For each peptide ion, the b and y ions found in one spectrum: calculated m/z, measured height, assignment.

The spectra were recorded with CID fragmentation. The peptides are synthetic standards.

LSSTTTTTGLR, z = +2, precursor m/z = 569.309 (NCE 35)
175.119 4 y1
201.123 19 b2
274.164 1 y5 2+
288.155 5 b3
288.203 5 y2
345.224 28 y3
375.211 1 y7 2+
389.203 8 b4
425.735 1 y8 2+
446.272 29 y4
469.251 25 y9 2+
490.251 19 b5
512.767 9 y10 2+
547.320 54 y5
591.298 7 b6
648.367 94 y6
692.346 4 b7
749.415 70 y7
793.394 6 b8
850.415 30 b9
850.463 30 y8
937.495 100 y9
963.499 6 b10
1024.527 13 y10

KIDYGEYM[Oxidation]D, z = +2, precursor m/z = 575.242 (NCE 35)
242.186 3 b2
281.080 16 y2
289.153 1 b5 2+
357.213 15 b3
435.206 4 b7 2+
444.144 51 y3
508.723 100 b8 2+
520.277 26 b4
630.208 21 y5
706.341 59 b6
793.271 20 y6
869.404 38 b7
908.298 11 y7
1016.439 18 b8
1021.382 1 y8

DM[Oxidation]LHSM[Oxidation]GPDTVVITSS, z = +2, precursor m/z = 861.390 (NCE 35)
263.070 1 b2
294.130 5 y3
376.154 1 b3
407.214 10 y4
451.181 1 b8 2+
506.282 10 y5
513.213 3 b4
559.218 4 b10 2+
600.245 10 b5
605.350 3 y6
608.752 26 b11 2+
658.286 64 b12 2+
673.816 3 y13 2+
706.398 39 y7
714.828 85 b13 2+
730.359 7 y14 2+
747.280 16 b6
765.352 100 b14 2+
803.876 13 y15 2+
804.302 6 b7
808.868 43 b15 2+
821.425 6 y8
901.354 1 b8
918.478 1 y9
975.499 4 y10
1016.381 9 b9
1117.429 8 b10
1122.535 1 y11
1209.567 2 y12
1216.497 35 b11
1315.566 53 b12
1346.626 1 y13
1428.650 39 b13
1529.697 1 b14

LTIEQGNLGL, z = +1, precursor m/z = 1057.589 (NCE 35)
328.223 1 b3
416.250 1 y4
457.266 2 b4
473.272 2 y5
585.324 7 b5
601.330 22 y6
642.346 2 b6
730.373 19 y7
756.389 17 b7
843.457 8 y8
869.473 100 b8
926.494 43 b9
944.505 17 y9

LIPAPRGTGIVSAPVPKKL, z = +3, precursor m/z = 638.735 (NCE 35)
227.175 3 b2
243.176 1 y4 2+
260.197 1 y2
324.228 1 b3
341.237 2 y6 2+
353.224 1 b7 2+
376.755 1 y7 2+
388.292 1 y3
395.265 1 b4
420.271 1 y8 2+
432.259 1 b9 2+
469.805 1 y9 2+
485.345 3 y4
492.318 1 b5
526.347 1 y10 2+
538.335 1 b11 2+
554.858 1 y11 2+
581.851 1 b12 2+
584.413 1 y5
617.369 4 b13 2+
633.893 1 y13 2+
665.896 1 b14 2+
681.466 9 y6
705.441 1 b7
711.943 1 y14 2+
715.430 2 b15 2+
752.503 1 y7
760.470 2 y15 2+
795.988 1 y16 2+
806.488 1 b8
828.004 3 b17 2+
839.535 3 y8
844.515 100 y17 2+
863.510 1 b9
892.051 30 b18 2+
901.057 2 y18 2+
938.603 1 y9
976.594 1 b10
1051.687 1 y10
1075.662 1 b11
1108.709 1 y11
1162.694 1 b12
1233.731 1 b13
1266.778 1 y13
1429.853 1 b15

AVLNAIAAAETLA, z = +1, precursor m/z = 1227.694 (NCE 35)
398.240 1 b4
469.277 1 b5
504.266 1 y5
575.304 1 y6
582.361 1 b6
646.341 1 y7
653.398 2 b7
724.435 6 b8
759.425 1 y8
795.472 11 b9
830.462 1 y9
924.515 19 b10
944.505 1 y10
1025.563 38 b11
1057.589 1 y11
1138.647 100 b12
1156.657 5 y12

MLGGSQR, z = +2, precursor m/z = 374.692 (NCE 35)
175.119 6 y1
224.119 1 y4 2+
245.132 41 b2
302.153 10 b3
303.178 3 y2
309.172 3 y6 2+
359.175 4 b4
390.210 2 y3
446.207 2 b5
447.231 9 y4
504.252 100 y5
574.265 1 b6
617.337 11 y6

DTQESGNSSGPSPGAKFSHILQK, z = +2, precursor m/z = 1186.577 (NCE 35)
345.140 1 b3
388.255 6 y3
474.183 2 b4
501.340 5 y4
561.215 2 b5
613.356 3 y11 2+
618.237 1 b6
638.398 6 y5
705.399 1 y13 2+
725.430 11 y6
732.279 3 b7
733.909 2 y14 2+
777.425 2 y15 2+
819.312 5 b8
820.941 4 y16 2+
824.366 1 b17 2+
872.499 15 y7
877.963 5 y17 2+
906.344 8 b9
906.474 8 y18 2+
936.411 12 b19 2+
949.990 29 y19 2+
963.365 3 b10
992.953 19 b20 2+
1000.594 11 y8
1014.511 10 y20 2+
1049.495 25 b21 2+
1071.631 6 y9
1078.540 5 y21 2+
1113.525 60 b22 2+
1129.064 100 y22 2+
1147.450 7 b12
1225.705 43 y11
1244.503 1 b13
1301.524 1 b14
1312.737 3 y12
1372.561 2 b15
1409.790 17 y13
1466.811 26 y14
1500.656 1 b16
1553.844 14 y15
1640.875 9 y16
1647.724 7 b17
1734.757 5 b18
1754.918 2 y17
1811.940 3 y18
1871.815 6 b19
1898.972 2 y19
1984.900 12 b20

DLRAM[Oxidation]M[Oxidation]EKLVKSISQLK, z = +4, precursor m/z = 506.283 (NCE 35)
147.113 3 y1
193.113 1 b3 2+
194.631 1 y3 2+
229.118 7 b2
238.147 1 y4 2+
260.197 7 y2
294.689 4 y5 2+
301.527 2 y8 3+
302.150 3 b5 2+
336.493 2 b8 3+
338.205 11 y6 2+
339.222 3 y9 3+
374.188 4 b9 3+
375.667 5 b6 2+
381.920 4 y10 3+
385.219 6 b3
388.255 4 y3
402.253 7 y7 2+
407.211 9 b10 3+
424.934 6 y11 3+
449.909 14 b11 3+
451.787 16 y8 2+
456.257 11 b4
473.946 36 y12 3+
475.287 76 y4
478.920 41 b12 3+
508.329 1 y9 2+
516.614 4 b13 3+
545.625 13 b14 3+
560.778 22 b9 2+
572.377 17 y10 2+
588.311 47 b15 3+
588.372 47 y5
598.671 63 y15 3+
603.292 59 b5
610.312 68 b10 2+
626.006 18 b16 3+
636.365 21 y16 3+
636.898 21 y11 2+
674.360 100 b11 2+
675.404 67 y6
710.416 9 y12 2+
717.876 6 b12 2+
750.327 5 b6
774.418 2 b13 2+
803.499 4 y7
817.934 2 b14 2+
819.452 2 y14 2+
879.370 5 b7
897.502 1 y15 2+
902.567 1 y8
938.505 1 b16 2+
1007.465 1 b8
1015.651 1 y9
1120.549 1 b9
1143.746 1 y10
1219.617 1 b10

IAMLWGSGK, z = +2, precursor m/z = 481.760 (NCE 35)
147.113 1 y1
185.128 24 b2
204.134 1 y2
291.166 2 y3
316.169 13 b3
348.188 18 y4
389.699 21 y7 2+
425.218 1 y8 2+
429.253 15 b4
534.267 37 y5
615.332 9 b5
647.351 31 y6
672.354 2 b6
759.386 1 b7
778.392 100 y7
816.407 1 b8
849.429 16 y8

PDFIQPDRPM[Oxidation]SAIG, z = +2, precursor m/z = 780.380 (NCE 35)
260.160 1 y3
347.193 1 y4
360.155 17 b3
374.195 1 y7 2+
473.239 14 b4
480.234 1 y9 2+
485.243 1 b8 2+
494.228 1 y5
544.264 1 y10 2+
591.281 6 y6
600.806 1 y11 2+
601.298 37 b5
607.287 3 b10 2+
650.803 4 b11 2+
674.340 3 y12 2+
686.322 45 b12 2+
698.351 1 b6
731.853 1 y13 2+
742.864 84 b13 2+
747.382 11 y7
813.378 7 b7
862.409 2 y8
959.461 100 y9
969.479 11 b8
1066.532 1 b9
1087.520 25 y10
1200.604 5 y11
1213.567 2 b10
1300.599 1 b11
1347.673 3 y12
1371.636 2 b12
1462.699 1 y13

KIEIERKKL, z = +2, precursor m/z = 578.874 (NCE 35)
242.186 4 b2
260.197 8 y2
337.221 1 y5 2+
371.229 3 b3
385.232 1 b6 2+
388.292 2 y3
393.763 1 y6 2+
449.279 17 b7 2+
458.285 13 y7 2+
484.313 2 b4
513.327 100 b8 2+
514.827 42 y8 2+
544.393 14 y4
613.356 6 b5
673.436 7 y5
769.457 7 b6
786.520 17 y6
897.552 28 b7
915.562 33 y7
1028.646 14 y8

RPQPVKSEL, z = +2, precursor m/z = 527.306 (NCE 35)
240.140 1 b4 2+
254.161 21 b2
261.145 2 y2
288.174 1 y5 2+
348.177 8 y3
353.722 2 b6 2+
382.220 30 b3
397.238 16 b7 2+
449.256 5 y8 2+
461.759 74 b8 2+
476.271 20 y4
479.272 2 b4
575.340 2 y5
578.341 58 b5
672.393 14 y6
706.436 100 b6
793.468 18 b7
800.451 2 y7
897.504 5 y8
922.510 1 b8

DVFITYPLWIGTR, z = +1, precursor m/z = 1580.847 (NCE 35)
446.272 1 y4
475.255 1 b4
576.303 1 b5
632.352 2 y5
739.366 1 b6
745.436 1 y6
836.419 1 b7
842.488 6 y7
949.503 1 b8
1005.552 7 y8
1106.599 3 y9
1135.582 1 b9
1219.683 3 y10
1248.666 2 b10
1305.688 1 b11
1366.752 4 y11
1406.735 1 b12
1465.820 100 y12